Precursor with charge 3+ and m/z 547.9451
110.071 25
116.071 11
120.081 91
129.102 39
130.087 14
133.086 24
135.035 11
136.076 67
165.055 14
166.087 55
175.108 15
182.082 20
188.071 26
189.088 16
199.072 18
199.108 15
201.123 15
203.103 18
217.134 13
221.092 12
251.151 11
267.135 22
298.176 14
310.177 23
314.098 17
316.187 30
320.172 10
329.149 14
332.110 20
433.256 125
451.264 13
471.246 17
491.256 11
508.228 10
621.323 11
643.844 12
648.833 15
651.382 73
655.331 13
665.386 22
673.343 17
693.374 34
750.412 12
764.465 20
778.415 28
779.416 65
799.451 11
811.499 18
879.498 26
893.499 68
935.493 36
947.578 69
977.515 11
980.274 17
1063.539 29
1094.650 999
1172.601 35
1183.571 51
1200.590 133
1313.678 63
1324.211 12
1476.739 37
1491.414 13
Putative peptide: RYLPYNQQHLYF
Match confidence: 0.99
Chemical formula: C79H108N20O19 | Theoretical neutral mass: 1640.8100 Da | Precursor error: +2.1 ppm | Share of listed intensity explained: 29% | Bonds covered: 7 of 11 | Organism: Homo sapiens | Observed mass: 1640.813 Da | Stretches of unproven order: R1-Y2, P4-Y5, N6-Q8
Interpreted peaks:
mz,ion
1200.590,b9
433.256,b3
120.081,Imm-F
136.076,Imm-Y
1313.678,b10
166.087,y1
1183.571,b9-NH3
1476.739,b11
1172.601,a9
693.374,b5
1063.539,b8
110.071,Imm-H
648.833,b10-NH3^2+
329.149,y2
217.134,b3^2+
508.228,internal NQQH
320.172,b2
Looks chimeric with: DTDISLIRY (2+), giving y1 182.082, b3 332.110, y3 451.264, y5 651.382, y6 764.465, y7 879.498

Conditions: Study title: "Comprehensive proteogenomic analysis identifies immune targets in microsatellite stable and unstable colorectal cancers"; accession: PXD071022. Sample from Homo sapiens. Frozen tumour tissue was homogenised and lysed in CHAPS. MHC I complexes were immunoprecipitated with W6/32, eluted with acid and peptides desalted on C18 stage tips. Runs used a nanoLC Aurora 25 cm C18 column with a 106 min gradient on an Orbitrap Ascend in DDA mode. Recorded for this sample: material: primary tumor tissue (colon); clinical group: colorectal adenocarcinoma; extract: HLA class I peptides (W6/32 immunoprecipitation). Protease digestion: not performed. MS used: Orbitrap Ascend.